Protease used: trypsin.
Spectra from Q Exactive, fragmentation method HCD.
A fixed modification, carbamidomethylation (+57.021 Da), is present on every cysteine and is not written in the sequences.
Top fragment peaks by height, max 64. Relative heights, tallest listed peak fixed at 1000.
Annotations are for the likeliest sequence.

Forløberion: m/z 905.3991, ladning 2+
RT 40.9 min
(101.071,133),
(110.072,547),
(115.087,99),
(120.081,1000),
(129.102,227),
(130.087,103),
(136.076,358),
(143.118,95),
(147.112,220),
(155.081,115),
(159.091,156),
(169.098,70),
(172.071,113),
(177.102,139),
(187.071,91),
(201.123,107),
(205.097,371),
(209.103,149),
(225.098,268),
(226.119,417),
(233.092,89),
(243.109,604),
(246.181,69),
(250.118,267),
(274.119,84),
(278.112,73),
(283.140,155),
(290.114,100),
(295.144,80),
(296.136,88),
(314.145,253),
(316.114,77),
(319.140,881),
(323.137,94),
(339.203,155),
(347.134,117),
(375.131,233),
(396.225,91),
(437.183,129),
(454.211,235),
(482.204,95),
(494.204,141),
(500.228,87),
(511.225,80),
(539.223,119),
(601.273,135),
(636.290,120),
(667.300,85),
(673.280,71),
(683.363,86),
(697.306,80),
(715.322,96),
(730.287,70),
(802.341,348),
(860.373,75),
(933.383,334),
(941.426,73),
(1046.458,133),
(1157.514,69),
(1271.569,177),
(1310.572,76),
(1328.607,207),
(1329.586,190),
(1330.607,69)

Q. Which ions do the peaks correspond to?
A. 101.07 [Imm-Q] | 110.07 [Imm-H] | 120.08 [Imm-F] | 136.08 [Imm-Y] | 155.08 [int(GP)] | 159.09 [Imm-W] | 172.07 [int(GN)] | 177.10 [a2] | 205.10 [b2] | 209.10 [int(AH)] | 225.10 [y2-18] | 226.12 [int(PQ)] | 243.11 [y2] | 250.12 [int(NY-28)] | 278.11 [int(NY)] | 283.14 [int(GPQ)] | 296.14 [y3-18] | 314.15 [y3] | 319.14 [b3] | 339.20 [int(PQL)] | 396.23 [int(GPQL)] | 454.21 [a4] | 482.20 [b4] | 500.23 [y4] | 539.22 [b5] | 601.27 [y5] | 636.29 [b6] | 697.31 [y6-18] | 715.32 [y6] | 802.34 [y7] | 933.38 [y8] | 1046.46 [y9] | 1157.51 [y10-17] | 1271.57 [y11] | 1310.57 [b12] | 1328.61 [y12]

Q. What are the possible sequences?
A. FGNYGPQLMSNTWAHS (confident)

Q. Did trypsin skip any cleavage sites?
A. None.

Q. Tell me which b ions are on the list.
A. b2, b3, b4, b5, b6 and b12.